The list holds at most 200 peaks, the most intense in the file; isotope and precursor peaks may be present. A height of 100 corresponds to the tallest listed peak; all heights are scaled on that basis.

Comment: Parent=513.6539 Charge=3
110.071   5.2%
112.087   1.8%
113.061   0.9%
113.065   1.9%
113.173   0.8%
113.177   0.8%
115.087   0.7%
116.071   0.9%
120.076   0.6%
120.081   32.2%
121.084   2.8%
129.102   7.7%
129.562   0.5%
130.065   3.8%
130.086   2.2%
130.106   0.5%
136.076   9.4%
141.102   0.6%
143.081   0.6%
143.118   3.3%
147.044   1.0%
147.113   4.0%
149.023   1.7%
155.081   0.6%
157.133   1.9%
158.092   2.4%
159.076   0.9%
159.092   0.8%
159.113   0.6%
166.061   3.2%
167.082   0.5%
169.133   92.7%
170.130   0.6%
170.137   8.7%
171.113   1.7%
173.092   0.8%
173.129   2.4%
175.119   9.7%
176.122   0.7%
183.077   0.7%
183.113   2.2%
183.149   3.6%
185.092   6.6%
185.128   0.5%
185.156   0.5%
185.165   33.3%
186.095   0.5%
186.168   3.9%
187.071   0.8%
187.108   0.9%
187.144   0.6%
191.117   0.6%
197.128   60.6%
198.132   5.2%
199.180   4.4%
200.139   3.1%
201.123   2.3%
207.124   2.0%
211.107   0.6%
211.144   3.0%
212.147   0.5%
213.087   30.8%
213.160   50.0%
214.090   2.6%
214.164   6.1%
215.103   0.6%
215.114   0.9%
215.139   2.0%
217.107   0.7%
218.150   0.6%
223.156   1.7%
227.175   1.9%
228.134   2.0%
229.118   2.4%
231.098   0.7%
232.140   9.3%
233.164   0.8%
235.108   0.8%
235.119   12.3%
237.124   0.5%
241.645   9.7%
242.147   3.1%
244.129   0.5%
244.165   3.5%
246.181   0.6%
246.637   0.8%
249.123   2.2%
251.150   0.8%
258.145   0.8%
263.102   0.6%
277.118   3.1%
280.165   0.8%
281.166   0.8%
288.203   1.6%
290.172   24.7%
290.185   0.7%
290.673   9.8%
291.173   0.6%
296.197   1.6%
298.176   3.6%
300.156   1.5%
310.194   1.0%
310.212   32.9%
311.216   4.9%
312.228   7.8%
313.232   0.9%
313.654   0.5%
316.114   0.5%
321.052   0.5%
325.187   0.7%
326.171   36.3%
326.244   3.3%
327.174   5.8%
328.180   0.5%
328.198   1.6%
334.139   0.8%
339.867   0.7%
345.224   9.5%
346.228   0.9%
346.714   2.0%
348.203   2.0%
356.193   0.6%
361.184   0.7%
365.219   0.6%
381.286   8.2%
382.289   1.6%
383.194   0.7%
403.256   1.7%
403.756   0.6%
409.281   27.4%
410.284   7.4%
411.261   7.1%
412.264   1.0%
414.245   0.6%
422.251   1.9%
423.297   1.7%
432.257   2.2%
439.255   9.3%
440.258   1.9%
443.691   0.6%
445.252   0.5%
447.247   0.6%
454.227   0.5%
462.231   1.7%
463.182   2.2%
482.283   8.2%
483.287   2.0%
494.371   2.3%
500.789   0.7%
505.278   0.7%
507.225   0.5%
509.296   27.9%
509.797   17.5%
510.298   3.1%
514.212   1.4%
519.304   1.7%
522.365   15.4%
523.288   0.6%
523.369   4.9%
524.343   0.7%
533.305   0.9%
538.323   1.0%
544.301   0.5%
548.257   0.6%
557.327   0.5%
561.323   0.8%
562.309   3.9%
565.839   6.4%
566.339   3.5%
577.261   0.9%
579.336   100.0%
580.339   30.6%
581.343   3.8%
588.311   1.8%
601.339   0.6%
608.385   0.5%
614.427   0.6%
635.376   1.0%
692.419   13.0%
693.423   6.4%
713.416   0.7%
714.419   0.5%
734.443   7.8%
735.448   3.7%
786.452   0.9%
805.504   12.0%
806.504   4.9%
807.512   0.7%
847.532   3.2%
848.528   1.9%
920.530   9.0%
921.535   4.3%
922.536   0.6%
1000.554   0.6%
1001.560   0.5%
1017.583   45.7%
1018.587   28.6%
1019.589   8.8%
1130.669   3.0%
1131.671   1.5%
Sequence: PVLVIPDILPHLGR (prob. 99%)
Molecular formula: C73H123N19O17
Calculated mass: 1537.9344 Da
Precursor mass error: +3.5 ppm
Explained intensity: 85%
Bonds covered: 12 of 13
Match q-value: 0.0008
Protein match: M18 family aminopeptidase (lap, B5Y7J5)
Protein positions: 162-175
Peptide ends: one end was not made by the enzyme
Ions assigned: imm(H) (110.071), imm(R-NH3) (112.087), int LG-CO (143.118), y1-NH3 (158.092), a2 (169.133), a2 M+1 (170.137), int LG (171.113), y1 (175.119), y1 M+1 (176.122), int IP-CO (183.149), int PD-CO (185.092), int VL-CO (185.165), int VL-CO M+1 (186.168), b2 (197.128), b2 M+1 (198.132), int IL-CO (199.180), int DI-CO (201.123), int PH-CO (207.124), int IP (211.144), int IP M+1 (212.147), int PD (213.087), int VL (213.160), int PD M+1 (214.090), int VL M+1 (214.164), y2-NH3 (215.114), int HL-CO (223.156), int IL (227.175), int DI (229.118), y2 (232.140), int PH (235.119), y4 2+ (241.645), y4 2+ M+1 (242.147), int HL (251.150), y5 2+ (290.172), y5 2+ M+1 (290.673), y5 2+ M+2 (291.173), b3 (310.212), b3 M+1 (311.216), int VLV (312.228), int VLV M+1 (313.232), int IPD (326.171), int LVI (326.244), int IPD M+1 (327.174), int IPD M+2 (328.180), y3-NH3 (328.198), y3 (345.224), y3 M+1 (346.228), y6 2+ (346.714), int LPH (348.203), a4 (381.286), a4 M+1 (382.289), y7 2+ (403.256), y7 2+ M+1 (403.756), b4 (409.281), b4 M+1 (410.284), int LVIP (423.297), int IPDI (439.255), int IPDI M+1 (440.258), y4 (482.283), y4 M+1 (483.287), a5 (494.371), y9 2+ (509.296), y9 2+ M+1 (509.797), y9 2+ M+2 (510.298), b5 (522.365), b5 M+1 (523.369), y10-NH3 2+ (557.327), y5-NH3 (562.309), y10 2+ (565.839), y10 2+ M+1 (566.339), y5 (579.336), y5 M+1 (580.339), y5 M+2 (581.343), y6 (692.419), y6 M+1 (693.423), b7 (734.443), b7 M+1 (735.448), y7 (805.504), y7 M+1 (806.504), y7 M+2 (807.512), b8 (847.532), b8 M+1 (848.528), y8 (920.530), y8 M+1 (921.535), y8 M+2 (922.536), y9-NH3 (1000.554), y9-NH3 M+1 (1001.560), y9 (1017.583), y9 M+1 (1018.587), y9 M+2 (1019.589), y10 (1130.669), y10 M+1 (1131.671)

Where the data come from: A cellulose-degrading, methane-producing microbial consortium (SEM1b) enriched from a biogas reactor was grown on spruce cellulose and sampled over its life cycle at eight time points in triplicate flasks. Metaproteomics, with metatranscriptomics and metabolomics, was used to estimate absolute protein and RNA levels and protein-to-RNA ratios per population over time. Protease: trypsin. The instrument in this experiment was Q Exactive; ions were fragmented by HCD.